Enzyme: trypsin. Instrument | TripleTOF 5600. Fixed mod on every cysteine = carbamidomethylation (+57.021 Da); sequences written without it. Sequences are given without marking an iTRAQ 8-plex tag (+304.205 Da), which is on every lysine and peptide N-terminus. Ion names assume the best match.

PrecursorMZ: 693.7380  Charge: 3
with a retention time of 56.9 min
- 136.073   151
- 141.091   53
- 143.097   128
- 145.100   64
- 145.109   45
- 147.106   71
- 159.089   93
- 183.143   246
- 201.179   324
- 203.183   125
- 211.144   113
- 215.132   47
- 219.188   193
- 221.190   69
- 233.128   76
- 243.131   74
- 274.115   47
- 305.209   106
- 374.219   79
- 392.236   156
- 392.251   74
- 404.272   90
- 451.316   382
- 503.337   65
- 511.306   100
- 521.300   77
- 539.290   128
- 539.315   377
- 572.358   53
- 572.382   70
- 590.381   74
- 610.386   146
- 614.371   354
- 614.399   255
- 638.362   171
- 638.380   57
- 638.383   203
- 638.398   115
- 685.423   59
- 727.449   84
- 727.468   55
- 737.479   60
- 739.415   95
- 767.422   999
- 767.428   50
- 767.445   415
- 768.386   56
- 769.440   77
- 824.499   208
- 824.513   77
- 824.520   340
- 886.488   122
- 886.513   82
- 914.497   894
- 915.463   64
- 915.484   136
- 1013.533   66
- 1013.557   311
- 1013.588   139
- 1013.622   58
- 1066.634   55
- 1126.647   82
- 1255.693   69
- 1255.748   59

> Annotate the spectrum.
- 451.316: y1
- 614.371: y2
- 727.468: y3
- 824.520: y4
- 1066.634: y6
- 392.251: b1
- 539.315: b2
- 638.383: b3
- 767.422: b4
- 914.497: b5
- 1013.557: b6
- 1126.647: b7
- 1255.693: b8
- 521.300: b2-H2O
- 610.386: a3
- 211.144: int(PL)
- 136.073: immonium Y

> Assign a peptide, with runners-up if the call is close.
  SFVEFVLEPLYK - almost certain, 99%

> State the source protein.
SNU114 homolog (Ahy_A01g001309, A0A445EN56), residues 392 to 403; the same sequence is also encoded elsewhere (other genes: 1).

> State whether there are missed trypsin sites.
No missed sites.